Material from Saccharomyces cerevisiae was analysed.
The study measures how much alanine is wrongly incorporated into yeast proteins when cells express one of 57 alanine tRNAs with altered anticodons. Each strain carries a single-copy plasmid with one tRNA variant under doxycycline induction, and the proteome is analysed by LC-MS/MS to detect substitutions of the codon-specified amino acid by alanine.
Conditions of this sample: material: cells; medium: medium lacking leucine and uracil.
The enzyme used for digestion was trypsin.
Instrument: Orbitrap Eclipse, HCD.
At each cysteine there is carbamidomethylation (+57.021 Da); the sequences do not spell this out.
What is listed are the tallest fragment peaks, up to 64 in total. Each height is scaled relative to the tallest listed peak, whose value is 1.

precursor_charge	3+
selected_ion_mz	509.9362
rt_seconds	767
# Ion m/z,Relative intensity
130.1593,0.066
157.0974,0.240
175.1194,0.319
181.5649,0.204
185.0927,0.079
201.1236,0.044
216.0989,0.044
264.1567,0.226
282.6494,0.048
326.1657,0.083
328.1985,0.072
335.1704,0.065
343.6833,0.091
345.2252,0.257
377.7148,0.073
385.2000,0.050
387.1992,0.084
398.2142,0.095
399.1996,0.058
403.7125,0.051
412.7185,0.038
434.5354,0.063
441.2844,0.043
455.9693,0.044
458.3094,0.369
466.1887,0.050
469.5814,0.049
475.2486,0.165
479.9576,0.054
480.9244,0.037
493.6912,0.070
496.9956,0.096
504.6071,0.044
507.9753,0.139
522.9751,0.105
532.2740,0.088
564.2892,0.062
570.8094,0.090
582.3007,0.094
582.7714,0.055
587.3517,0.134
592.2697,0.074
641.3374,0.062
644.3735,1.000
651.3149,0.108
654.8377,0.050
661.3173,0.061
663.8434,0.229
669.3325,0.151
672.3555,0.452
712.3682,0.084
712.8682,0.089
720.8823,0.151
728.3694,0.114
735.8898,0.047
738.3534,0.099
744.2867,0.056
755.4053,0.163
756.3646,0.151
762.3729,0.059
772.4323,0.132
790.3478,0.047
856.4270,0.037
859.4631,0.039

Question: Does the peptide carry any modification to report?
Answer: Yes. Modification(s): acetylation on K13.

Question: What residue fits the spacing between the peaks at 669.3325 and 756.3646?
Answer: Gap of 87.0321 observed, consistent with residue mass 87.0320 for serine (S).

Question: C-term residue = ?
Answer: R (arginine).

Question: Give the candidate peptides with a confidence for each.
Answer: {"SPGRPSSSQGEIK[+42.0106]R": "99%"}

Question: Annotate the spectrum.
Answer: a2 = 157.0974, y1 = 175.1194, b2 = 185.0927, SQ internal = 216.0989, b6-H2O^2 = 282.6494, b7-H2O^2 = 326.1657, y2-NH3 = 328.1985, b7^2 = 335.1704, y2 = 345.2252, y6-H2O^2 = 377.7148, b4 = 398.2142, y3-NH3 = 441.2844, y3 = 458.3094, y13^3 = 480.9244, b6-H2O = 564.2892, b6 = 582.3007, y4 = 587.3517, a7 = 641.3374, y5 = 644.3735, y12-NH3^2 = 663.8434, b7 = 669.3325, y12^2 = 672.3555, y13-NH3^2 = 712.3682, y13-NH3^2 isotope = 712.8682, y13^2 = 720.8823, a8 = 728.3694, b8-H2O = 738.3534, y6-NH3 = 755.4053, b8 = 756.3646, y6 = 772.4323, y7 = 859.4631